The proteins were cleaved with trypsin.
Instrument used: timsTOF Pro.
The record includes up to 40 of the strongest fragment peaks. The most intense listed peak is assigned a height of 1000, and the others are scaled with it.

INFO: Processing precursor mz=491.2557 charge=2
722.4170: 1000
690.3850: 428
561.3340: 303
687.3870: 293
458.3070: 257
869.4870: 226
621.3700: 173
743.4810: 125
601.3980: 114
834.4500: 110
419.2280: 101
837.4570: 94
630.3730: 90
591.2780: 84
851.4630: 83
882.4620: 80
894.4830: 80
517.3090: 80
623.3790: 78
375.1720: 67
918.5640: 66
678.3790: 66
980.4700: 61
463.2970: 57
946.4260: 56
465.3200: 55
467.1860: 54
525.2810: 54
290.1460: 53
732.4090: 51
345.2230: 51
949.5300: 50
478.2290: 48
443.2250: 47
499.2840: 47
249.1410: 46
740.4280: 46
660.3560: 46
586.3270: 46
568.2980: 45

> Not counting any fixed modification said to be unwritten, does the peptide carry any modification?
No.

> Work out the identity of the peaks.
561.3340 y5
690.3850 y6
837.4570 y7
419.2280 y7^2
894.4830 y8
591.2780 b6

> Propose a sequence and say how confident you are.
SGFEGLFPK
Posterior probability: 99%

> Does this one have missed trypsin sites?
It has none.

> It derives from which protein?
E3 SUMO-protein ligase RanBP2 (Ranbp2, Q9ERU9), residues 1608 to 1616.